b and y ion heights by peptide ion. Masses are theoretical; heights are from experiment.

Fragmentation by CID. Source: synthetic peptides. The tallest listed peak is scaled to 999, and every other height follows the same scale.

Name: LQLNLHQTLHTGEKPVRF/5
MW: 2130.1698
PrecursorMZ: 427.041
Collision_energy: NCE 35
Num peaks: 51
166.086 10 y1
211.132 11 y3++
216.139 2 y5+++
242.150 211 b2
259.658 123 y4++
278.161 2 y7+++
311.843 25 y8+++
322.187 12 y2
355.234 21 b3
357.530 44 y9+++
360.214 28 b6++
388.227 53 y6++
395.224 44 y10+++
400.228 89 b10+++
416.737 208 y7++
421.256 20 y3
433.910 4 b11+++
452.918 19 b12+++
467.261 65 y8++
469.277 999 b4
471.593 28 y12+++
517.279 170 y13+++
518.309 154 y4
531.309 22 b9++
535.791 58 y9++
538.630 60 b14+++
554.974 202 y14+++
582.361 24 b5
592.988 192 y15+++
599.838 11 b10++
604.004 4 b16+++
630.683 22 y16+++
642.857 21 y11++
646.404 5 y5
650.362 2 b11++
656.038 4 b17+++
673.369 2 y17+++
678.873 18 b12++
706.886 37 y12++
719.420 2 b6
743.394 18 b13++
775.415 5 y13++
775.446 5 y6
831.957 1 y14++
832.468 2 y7
905.502 1 b16++
933.515 2 y8
948.526 2 b8
1061.610 1 b9
1070.574 1 y9
1198.669 1 b10

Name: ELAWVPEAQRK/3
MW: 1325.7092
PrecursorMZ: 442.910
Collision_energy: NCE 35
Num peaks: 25
147.113 1 y1
152.111 1 y2++
216.140 1 y3++
243.134 8 b2
251.658 3 y4++
303.214 1 y2
314.171 2 b3
316.180 2 y5++
364.706 192 y6++
414.240 999 y7++
431.272 10 y3
500.250 1 b4
502.310 1 y4
507.280 176 y8++
542.799 85 y9++
590.809 1 b10++
599.319 4 b5
599.341 4 y10++
631.352 1 y5
696.372 1 b6
728.405 1 y6
825.414 1 b7
827.473 1 y7
1013.553 1 y8
1084.590 1 y9

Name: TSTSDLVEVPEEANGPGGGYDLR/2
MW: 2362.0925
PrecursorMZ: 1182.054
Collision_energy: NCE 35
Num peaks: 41
403.230 4 y3
492.194 6 b5
566.293 4 y4
603.281 6 y12++
605.278 11 b6
623.315 8 y5
667.802 2 y13++
680.336 11 y6
704.346 27 b7
716.329 9 y14++
737.358 6 y7
830.384 2 y16++
833.389 48 b8
834.410 43 y8
891.432 63 y9
932.457 121 b9
936.460 5 y18++
993.974 5 y19++
1005.475 50 y10
1029.510 5 b10
1037.490 5 y20++
1076.512 49 y11
1088.014 4 y21++
1131.530 4 y22++
1205.555 27 y12
1287.595 15 b12
1334.597 13 y13
1358.632 18 b13
1431.650 999 y14
1472.675 25 b14
1529.697 22 b15
1530.718 141 y15
1626.749 1 b16
1659.761 123 y16
1683.771 5 b17
1740.792 6 b18
1758.829 26 y17
1797.814 2 b19
1871.913 8 y18
1960.877 5 b20
1986.940 3 y19

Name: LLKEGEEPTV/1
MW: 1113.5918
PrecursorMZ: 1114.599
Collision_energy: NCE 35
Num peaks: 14
316.187 24 y3
355.270 9 b3
445.229 63 y4
484.313 86 b4
541.334 25 b5
574.272 13 y5
631.293 15 y6
670.377 187 b6
760.336 93 y7
799.420 999 b7
888.431 270 y8
896.472 52 b8
997.520 134 b9
1001.515 29 y9